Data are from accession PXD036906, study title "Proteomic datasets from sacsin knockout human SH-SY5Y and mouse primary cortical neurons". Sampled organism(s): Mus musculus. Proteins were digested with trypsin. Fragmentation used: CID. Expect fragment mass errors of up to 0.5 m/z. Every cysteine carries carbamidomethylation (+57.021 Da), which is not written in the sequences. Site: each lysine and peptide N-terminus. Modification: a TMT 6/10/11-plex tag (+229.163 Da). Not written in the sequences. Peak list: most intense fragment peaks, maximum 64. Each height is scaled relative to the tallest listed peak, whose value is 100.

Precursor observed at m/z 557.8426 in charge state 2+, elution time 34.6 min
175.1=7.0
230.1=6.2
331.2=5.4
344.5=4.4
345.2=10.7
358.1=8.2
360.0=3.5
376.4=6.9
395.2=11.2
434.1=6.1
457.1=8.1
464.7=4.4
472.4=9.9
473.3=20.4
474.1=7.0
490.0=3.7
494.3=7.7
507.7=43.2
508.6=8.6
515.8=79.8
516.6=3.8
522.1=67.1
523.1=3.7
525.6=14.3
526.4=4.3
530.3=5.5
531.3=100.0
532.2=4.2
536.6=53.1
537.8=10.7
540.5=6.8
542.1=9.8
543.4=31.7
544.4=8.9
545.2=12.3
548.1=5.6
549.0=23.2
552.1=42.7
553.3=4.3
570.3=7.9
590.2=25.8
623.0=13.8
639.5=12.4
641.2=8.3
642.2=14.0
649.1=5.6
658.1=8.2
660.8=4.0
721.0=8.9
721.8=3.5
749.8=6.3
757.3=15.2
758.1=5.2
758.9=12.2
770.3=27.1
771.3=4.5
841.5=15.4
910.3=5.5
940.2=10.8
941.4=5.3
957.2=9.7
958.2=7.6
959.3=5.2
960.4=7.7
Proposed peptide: NLALEGLR (prob. 85%)
Modifications: only the fixed ones; Formula: C46[13C]4H88N13[15N]O14; Calculated mass: 1113.6709 Da; Precursor error: -0.2 ppm; Explained intensity: 13%; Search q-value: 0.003; Protein: Coiled-coil domain-containing protein 120 (Ccdc120, A2AEV7); Organism: Mus musculus; Observed mass: 1113.671 Da; Residues the ladder does not order: N1-L2, A3-L4, G6-L7
Peaks accounted for:
175.1  y1
345.2  y3
658.1  y6
457.1  b2
641.2  b4
770.3  b5
940.2  b7
570.3  y5-NH3
549.0  parent-H2O^2
941.4  b7 isotope